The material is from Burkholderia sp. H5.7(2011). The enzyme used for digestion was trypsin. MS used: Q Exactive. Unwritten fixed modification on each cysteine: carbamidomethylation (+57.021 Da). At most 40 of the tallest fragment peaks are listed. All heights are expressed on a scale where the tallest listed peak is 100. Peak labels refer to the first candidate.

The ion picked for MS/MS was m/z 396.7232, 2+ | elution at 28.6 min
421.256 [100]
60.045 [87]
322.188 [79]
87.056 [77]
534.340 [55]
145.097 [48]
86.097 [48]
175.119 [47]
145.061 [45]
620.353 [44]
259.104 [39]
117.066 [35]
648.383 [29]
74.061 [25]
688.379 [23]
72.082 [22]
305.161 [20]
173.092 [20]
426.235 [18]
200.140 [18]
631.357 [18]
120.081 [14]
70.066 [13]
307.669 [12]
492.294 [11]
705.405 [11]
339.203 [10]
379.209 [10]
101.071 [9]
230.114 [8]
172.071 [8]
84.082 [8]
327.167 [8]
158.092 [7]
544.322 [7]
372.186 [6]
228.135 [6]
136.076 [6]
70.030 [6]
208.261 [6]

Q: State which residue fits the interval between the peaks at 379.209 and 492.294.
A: Delta = 113.085; match: leucine or isoleucine (L/I) (residue mass 113.084).

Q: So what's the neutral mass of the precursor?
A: 791.432 Da. Working: subtract the proton mass 1.00728 from the m/z, then multiply by 2.

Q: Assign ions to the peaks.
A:
- y1, 175.119
- y3, 379.209
- y4, 492.294
- y6, 620.353
- b2, 173.092
- b3, 230.114
- y1-NH3, 158.092
- a1, 74.061
- a2, 145.097
- Imm-L/I, 86.097
- Imm-F, 120.081

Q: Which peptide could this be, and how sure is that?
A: TAGALFGR (confidence 95%)

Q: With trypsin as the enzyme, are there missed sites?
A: No.

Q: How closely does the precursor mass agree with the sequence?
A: theoretical_mz=396.7218; error=+3.6 ppm.

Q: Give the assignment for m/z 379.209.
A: At m/z 379.209 the ion is y3, which denotes the last 3 residues (FGR), charge 1+.